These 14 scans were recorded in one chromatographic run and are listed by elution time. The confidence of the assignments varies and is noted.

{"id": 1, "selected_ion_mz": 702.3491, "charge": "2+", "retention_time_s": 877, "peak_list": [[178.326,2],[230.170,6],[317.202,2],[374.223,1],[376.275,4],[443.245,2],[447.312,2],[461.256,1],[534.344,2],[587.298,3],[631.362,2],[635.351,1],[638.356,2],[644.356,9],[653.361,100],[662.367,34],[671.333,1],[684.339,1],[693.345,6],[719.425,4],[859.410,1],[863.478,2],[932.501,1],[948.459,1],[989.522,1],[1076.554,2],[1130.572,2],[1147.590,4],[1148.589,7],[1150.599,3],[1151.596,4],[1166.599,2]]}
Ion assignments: 376.275 y1; 447.312 y2; 534.344 y3; 719.425 y6; 317.202 b1; 374.223 b2; 461.256 b3; 932.501 y9-98; 989.522 y10-98; 443.245 b3-18; 587.298 b5-98; 859.410 b9-98; 653.361 prec-98(2+); 693.345 prec-18(2+); 230.170 tag ion
Peptide call: [TMT6plex]-SGSGS[Phospho]GGASAK[TMT6plex]
ID confidence: low
Alternatives: [TMT6plex]-SGS[Phospho]GSGGASAK[TMT6plex], low
The peaks do not settle the modification site.

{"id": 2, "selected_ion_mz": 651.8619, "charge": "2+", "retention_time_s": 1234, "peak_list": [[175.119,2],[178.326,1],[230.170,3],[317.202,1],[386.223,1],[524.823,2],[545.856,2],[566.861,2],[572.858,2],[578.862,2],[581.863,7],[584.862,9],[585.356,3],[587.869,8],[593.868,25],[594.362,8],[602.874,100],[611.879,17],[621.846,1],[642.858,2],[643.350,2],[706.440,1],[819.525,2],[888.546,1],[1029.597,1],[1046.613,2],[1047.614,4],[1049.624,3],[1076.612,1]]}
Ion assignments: 175.119 y1; 706.440 y4; 819.525 y5; 317.202 b1; 888.546 y6-98; 386.223 b2-98; 602.874 prec-98(2+); 642.858 prec-18(2+); 643.350 prec-17(2+); 230.170 tag ion
Peptide call: [TMT6plex]-SS[Phospho]ISSK[TMT6plex]R
ID confidence: fairly high

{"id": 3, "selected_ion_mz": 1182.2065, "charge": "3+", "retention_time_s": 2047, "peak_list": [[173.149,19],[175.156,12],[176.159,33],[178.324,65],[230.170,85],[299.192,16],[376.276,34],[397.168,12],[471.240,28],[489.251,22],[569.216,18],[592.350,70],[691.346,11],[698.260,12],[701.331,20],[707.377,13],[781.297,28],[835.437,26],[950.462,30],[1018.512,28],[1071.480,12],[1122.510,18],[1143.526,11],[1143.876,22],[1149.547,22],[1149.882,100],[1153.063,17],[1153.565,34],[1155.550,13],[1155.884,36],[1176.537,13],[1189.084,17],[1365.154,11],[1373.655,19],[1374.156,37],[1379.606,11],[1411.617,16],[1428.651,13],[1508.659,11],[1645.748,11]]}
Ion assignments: 376.276 y1; 592.350 y3; 707.377 y4; 835.437 y5; 950.462 y6; 1122.510 y8; 1379.606 y10; 1508.659 y11; 1018.512 y14(2+); 1153.063 y17(2+); 1373.655 y22(2+); 397.168 b1; 569.216 b3; 698.260 b4; 1365.154 y22-17(2+); 471.240 b3-98; 701.331 b5-98; 781.297 b5-18; 1071.480 b9-98; 1411.617 b13-98; 1149.547 prec-98(3+); 1176.537 prec-17(3+); 230.170 tag ion; 1153.565 y17(2+) iso1; 1374.156 y22(2+) iso1
Peptide call: [TMT6plex]-S[Phospho]GDETPGSEAPGDK[TMT6plex]AVEEQGDDQDSEK[TMT6plex]
ID confidence: high

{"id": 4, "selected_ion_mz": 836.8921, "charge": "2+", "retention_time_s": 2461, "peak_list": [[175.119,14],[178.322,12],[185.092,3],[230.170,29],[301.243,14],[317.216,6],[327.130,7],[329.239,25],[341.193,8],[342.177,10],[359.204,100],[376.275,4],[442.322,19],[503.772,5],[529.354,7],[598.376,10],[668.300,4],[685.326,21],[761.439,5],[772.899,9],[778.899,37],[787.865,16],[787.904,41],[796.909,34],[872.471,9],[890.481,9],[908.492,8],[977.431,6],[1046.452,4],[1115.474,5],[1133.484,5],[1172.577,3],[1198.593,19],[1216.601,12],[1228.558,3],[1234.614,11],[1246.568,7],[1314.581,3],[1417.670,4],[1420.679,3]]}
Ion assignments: 175.119 y1; 359.204 y3; 685.326 y6; 977.431 y8; 329.239 b1; 442.322 b2; 529.354 b3; 1314.581 b9; 341.193 y3-18; 342.177 y3-17; 668.300 y6-17; 1046.452 y9-98; 1133.484 y10-98; 1246.568 y11-98; 598.376 b4-98; 761.439 b5-98; 890.481 b6-98; 1216.601 b9-98; 301.243 a1; 787.904 prec-98(2+); 185.092 internal PS; 327.130 internal PND; 230.170 tag ion
Peptide call: [TMT6plex]-VLSS[Phospho]YEPNDPSR
ID confidence: high

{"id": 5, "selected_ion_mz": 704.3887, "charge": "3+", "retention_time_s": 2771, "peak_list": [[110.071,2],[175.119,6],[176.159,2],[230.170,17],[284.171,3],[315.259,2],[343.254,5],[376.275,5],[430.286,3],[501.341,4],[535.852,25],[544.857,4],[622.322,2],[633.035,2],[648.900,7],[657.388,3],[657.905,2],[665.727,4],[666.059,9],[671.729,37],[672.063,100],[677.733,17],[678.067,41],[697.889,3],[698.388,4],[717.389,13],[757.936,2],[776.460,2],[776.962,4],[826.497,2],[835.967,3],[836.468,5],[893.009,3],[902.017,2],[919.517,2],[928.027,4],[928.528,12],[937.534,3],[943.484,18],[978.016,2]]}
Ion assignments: 175.119 y1; 717.389 y7; 943.484 y9; 343.254 b1; 430.286 b2; 501.341 b5(2+); 697.889 b8(2+); 835.967 y14-98(2+); 535.852 b6-98(2+); 648.900 b8-98(2+); 776.460 b11-98(2+); 315.259 a1; 671.729 prec-98(3+); 698.388 prec-18(3+); 230.170 tag ion; 776.962 b11-98(2+) iso1; 836.468 y14-98(2+) iso1
Peptide call: [TMT6plex]-LSITK[TMT6plex]S[Phospho]PEPSAVTSR
ID confidence: high

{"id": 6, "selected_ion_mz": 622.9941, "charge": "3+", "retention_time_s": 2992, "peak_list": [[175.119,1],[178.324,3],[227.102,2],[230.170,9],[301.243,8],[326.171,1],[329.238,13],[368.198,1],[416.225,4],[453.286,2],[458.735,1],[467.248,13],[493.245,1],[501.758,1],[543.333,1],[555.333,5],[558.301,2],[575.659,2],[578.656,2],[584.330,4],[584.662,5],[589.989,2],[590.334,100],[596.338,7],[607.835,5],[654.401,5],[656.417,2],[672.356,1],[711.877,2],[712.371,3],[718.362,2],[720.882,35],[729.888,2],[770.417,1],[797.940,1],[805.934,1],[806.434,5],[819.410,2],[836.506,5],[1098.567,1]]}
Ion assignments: 175.119 y1; 416.225 y4; 368.198 y6(2+); 467.248 y8(2+); 329.238 b1; 555.333 b3; 654.401 b4; 718.362 y6-17; 819.410 y7-17; 458.735 y8-17(2+); 501.758 y9-98(2+); 558.301 y10-98(2+); 607.835 y11-98(2+); 672.356 y12-98(2+); 720.882 y13-98(2+); 836.506 b6-98; 797.940 b13-98(2+); 301.243 a1; 590.334 prec-98(3+); 227.102 internal PE; 326.171 internal PEV; 230.170 tag ion
Peptide call: [TMT6plex]-VPEVLS[Phospho]PTYRPSGR
ID confidence: high

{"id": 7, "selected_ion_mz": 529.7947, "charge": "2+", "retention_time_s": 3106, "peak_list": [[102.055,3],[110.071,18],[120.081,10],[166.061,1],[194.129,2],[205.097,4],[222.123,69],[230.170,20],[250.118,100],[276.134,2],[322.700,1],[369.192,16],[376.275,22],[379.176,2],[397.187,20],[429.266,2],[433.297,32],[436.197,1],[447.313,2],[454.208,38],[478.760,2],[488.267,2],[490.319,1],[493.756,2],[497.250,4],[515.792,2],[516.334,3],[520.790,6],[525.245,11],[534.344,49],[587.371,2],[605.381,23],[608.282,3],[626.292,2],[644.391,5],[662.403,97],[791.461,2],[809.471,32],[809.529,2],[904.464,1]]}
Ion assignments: 376.275 y1; 534.344 y3; 605.381 y4; 662.403 y5; 397.187 b3; 454.208 b4; 525.245 b5; 516.334 y3-18; 587.371 y4-18; 644.391 y5-18; 322.700 y5-18(2+); 379.176 b3-18; 436.197 b4-18; 369.192 a3; 497.250 a5; 520.790 prec-18(2+); 230.170 tag ion
Peptide call: [Acetyl]-WPAGAGTK[TMT6plex]
ID confidence: low
Alternatives: [Acetyl]-WPAGATGK[TMT6plex], very low
Two adjacent residues could be the other way round.

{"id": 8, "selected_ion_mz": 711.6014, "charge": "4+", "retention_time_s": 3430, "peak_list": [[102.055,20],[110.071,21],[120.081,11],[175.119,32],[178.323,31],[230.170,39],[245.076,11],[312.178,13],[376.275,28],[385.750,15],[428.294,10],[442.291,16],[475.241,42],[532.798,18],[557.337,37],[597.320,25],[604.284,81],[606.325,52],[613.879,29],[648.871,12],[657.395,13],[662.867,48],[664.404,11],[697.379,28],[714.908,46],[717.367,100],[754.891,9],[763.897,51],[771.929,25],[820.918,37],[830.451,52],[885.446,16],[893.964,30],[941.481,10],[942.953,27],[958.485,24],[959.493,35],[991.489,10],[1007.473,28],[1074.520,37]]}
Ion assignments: 175.119 y1; 312.178 y2; 475.241 y3; 604.284 y4; 717.367 y5; 830.451 y6; 959.493 y7; 1074.520 y8; 606.325 b6(2+); 662.867 b7(2+); 763.897 b9(2+); 820.918 b10(2+); 885.446 b11(2+); 942.953 b12(2+); 1007.473 b13(2+); 941.481 y7-18; 385.750 b3-98(2+); 442.291 b4-98(2+); 532.798 b5-18(2+); 557.337 b6-98(2+); 597.320 b6-18(2+); 613.879 b7-98(2+); 657.395 b8-98(2+); 697.379 b8-18(2+); 714.908 b9-98(2+); 754.891 b9-18(2+); 771.929 b10-98(2+); 893.964 b12-98(2+); 958.485 b13-98(2+); 245.076 internal ED; 102.055 imm E; 110.071 imm H; 230.170 tag ion
Peptide call: [TMT6plex]-K[TMT6plex]NS[Phospho]ITEISDNEDELLEYHR
ID confidence: high

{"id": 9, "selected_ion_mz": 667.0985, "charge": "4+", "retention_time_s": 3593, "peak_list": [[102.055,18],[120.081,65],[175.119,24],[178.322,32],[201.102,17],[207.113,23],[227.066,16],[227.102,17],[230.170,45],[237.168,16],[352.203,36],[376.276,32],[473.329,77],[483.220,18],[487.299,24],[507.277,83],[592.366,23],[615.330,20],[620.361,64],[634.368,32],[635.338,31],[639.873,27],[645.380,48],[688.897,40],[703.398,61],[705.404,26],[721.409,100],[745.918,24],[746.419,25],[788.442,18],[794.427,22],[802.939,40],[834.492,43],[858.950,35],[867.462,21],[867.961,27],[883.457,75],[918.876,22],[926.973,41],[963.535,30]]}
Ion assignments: 175.119 y1; 487.299 y4; 634.368 y5; 705.404 y6; 507.277 b2; 620.361 b3; 721.409 b4; 834.492 b5; 963.535 b6; 788.442 y7-98; 645.380 y10-98(2+); 688.897 y11-98(2+); 745.918 y12-98(2+); 802.939 y13-98(2+); 867.462 y14-98(2+); 703.398 b4-18; 592.366 a3; 102.055 imm E; 120.081 imm F; 230.170 tag ion; 746.419 y12-98(2+) iso1; 867.961 y14-98(2+) iso1
Peptide call: [TMT6plex]-YNLTLENNSGSK[TMT6plex]T[Phospho]AFVNVR
ID confidence: medium
Alternatives: [TMT6plex]-YNLTLENNSGS[Phospho]K[TMT6plex]TAFVNVR, very low
The peaks do not settle the modification site.

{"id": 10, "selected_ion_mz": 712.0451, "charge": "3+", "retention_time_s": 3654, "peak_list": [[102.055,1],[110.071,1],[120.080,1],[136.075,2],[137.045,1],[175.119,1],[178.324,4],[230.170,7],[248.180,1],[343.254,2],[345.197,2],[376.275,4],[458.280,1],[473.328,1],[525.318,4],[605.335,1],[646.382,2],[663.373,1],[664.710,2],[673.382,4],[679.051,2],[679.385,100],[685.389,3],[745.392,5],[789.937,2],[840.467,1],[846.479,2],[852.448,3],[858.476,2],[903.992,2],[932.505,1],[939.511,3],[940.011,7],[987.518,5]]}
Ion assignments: 175.119 y1; 345.197 b1; 458.280 b2; 745.392 b5; 858.476 b6; 987.518 b7; 840.467 b11(2+); 525.318 y7-98(2+); 646.382 y9-98(2+); 789.937 y12-98(2+); 846.479 y13-98(2+); 679.385 prec-98(3+); 102.055 imm E; 136.075 imm Y; 230.170 tag ion
Peptide call: [TMT6plex]-DITGELEYATK[TMT6plex]IS[Phospho]R
ID confidence: medium
Alternatives: [TMT6plex]-DITGELEYAT[Phospho]K[TMT6plex]ISR, very low
The peaks do not settle the modification site.

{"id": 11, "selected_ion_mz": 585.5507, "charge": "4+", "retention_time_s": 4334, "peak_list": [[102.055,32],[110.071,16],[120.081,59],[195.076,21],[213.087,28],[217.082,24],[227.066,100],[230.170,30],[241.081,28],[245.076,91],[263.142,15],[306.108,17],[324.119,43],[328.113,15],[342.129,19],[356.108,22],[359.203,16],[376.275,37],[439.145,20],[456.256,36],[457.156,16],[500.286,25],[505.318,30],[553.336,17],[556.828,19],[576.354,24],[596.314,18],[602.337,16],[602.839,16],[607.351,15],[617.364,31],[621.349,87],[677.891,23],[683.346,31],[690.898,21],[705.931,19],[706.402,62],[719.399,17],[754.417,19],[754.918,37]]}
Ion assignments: 359.203 y3; 456.256 y4; 500.286 b6(2+); 556.828 b7(2+); 621.349 b8(2+); 677.891 b9(2+); 706.402 b10(2+); 263.142 y5-98(2+); 596.314 y6-98; 683.346 y7-98; 102.055 imm E; 120.081 imm F; 230.170 tag ion
Peptide call: [TMT6plex]-LRLEEELELGFSAS[Phospho]PPSR
ID confidence: high

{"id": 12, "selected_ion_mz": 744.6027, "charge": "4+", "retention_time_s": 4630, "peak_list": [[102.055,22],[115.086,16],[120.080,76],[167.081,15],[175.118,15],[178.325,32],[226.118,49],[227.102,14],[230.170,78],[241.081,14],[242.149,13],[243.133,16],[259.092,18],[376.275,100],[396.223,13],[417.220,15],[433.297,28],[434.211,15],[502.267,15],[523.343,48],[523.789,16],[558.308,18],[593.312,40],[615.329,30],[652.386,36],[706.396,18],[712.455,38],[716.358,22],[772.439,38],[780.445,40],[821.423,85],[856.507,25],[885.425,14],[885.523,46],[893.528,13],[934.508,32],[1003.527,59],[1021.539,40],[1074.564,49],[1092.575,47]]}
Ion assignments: 376.275 y1; 523.343 y2; 652.386 y3; 780.445 y4; 893.528 y5; 558.308 b4; 615.329 b5; 885.425 b8-98; 102.055 imm E; 120.080 imm F; 230.170 tag ion
Peptide call: [TMT6plex]-AGAEGS[Phospho]SNVFSM[Oxidation]FDQTQIQEFK[TMT6plex]
ID confidence: low
Alternatives: [TMT6plex]-AGAEGSS[Phospho]NVFSM[Oxidation]FDQTQIQEFK[TMT6plex], very low
The peaks do not settle the modification site.

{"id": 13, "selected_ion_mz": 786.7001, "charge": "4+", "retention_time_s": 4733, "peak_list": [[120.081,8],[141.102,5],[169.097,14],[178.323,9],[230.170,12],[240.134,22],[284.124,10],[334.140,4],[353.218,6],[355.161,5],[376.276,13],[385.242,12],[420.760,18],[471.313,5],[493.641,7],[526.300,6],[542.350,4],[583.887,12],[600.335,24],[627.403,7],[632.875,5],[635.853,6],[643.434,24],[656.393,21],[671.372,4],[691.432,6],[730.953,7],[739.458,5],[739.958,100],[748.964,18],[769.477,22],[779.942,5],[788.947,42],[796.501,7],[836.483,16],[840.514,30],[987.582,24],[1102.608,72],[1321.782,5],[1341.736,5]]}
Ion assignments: 376.276 y1; 643.434 y4; 632.875 y7(2+); 788.947 y11(2+); 526.300 y11(3+); 471.313 b2; 542.350 b3; 656.393 b4; 769.477 b5; 840.514 b6; 987.582 b7; 1102.608 b8; 1341.736 b11; 583.887 y7-98(2+); 627.403 y8-98(2+); 691.432 y10-98(2+); 739.958 y11-98(2+); 779.942 y11-18(2+); 796.501 y12-98(2+); 836.483 y12-18(2+); 141.102 internal PA-28; 169.097 internal PA; 240.134 internal PAA; 284.124 internal DPA; 334.140 internal AFD; 353.218 internal PAAL; 355.161 internal DPAA; 120.081 imm F; 230.170 tag ion
Peptide call: [TMT6plex]-LQANLAFDPAALLPGASPK[TMT6plex]S[Phospho]PGLK[TMT6plex]
ID confidence: high

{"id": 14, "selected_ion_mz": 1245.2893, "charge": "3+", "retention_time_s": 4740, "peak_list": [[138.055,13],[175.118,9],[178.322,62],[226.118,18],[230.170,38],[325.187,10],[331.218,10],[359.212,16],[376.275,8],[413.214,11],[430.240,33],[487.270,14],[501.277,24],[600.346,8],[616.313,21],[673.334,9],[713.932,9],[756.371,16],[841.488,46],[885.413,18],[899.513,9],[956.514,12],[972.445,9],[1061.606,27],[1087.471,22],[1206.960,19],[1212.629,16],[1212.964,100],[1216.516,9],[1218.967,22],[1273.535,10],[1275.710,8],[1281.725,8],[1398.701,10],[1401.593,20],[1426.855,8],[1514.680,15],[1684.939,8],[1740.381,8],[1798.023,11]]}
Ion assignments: 175.118 y1; 430.240 y4; 501.277 y5; 600.346 y6; 841.488 y8; 956.514 y9; 1426.855 y11; 713.932 y11(2+); 1684.939 y13; 1798.023 y14; 899.513 y14(2+); 1061.606 y17(2+); 359.212 b1; 487.270 b2; 616.313 b3; 673.334 b4; 413.214 y4-17; 756.371 b5-98; 885.413 b6-98; 972.445 b7-98; 1087.471 b8-98; 1216.516 b9-98; 1273.535 b10-98; 1401.593 b11-98; 1514.680 b12-98; 331.218 a1; 1212.629 prec-98(3+); 226.118 internal PQ; 325.187 internal PQV; 230.170 tag ion
Peptide call: [TMT6plex]-EQEGT[Phospho]ESDEGQLPQVLEELK[TMT6plex]DLQVAPGTR
ID confidence: low
Alternatives: [TMT6plex]-EQEGTES[Phospho]DEGQLPQVLEELK[TMT6plex]DLQVAPGTR, low
The peaks do not settle the modification site.

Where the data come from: Sampled organism(s): Mus musculus. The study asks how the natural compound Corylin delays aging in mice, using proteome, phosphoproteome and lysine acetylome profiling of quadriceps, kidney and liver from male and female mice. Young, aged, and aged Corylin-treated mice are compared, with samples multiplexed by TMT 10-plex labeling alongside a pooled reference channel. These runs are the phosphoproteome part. Peptides were generated by digestion with trypsin. Instrument = Orbitrap Fusion Lumos.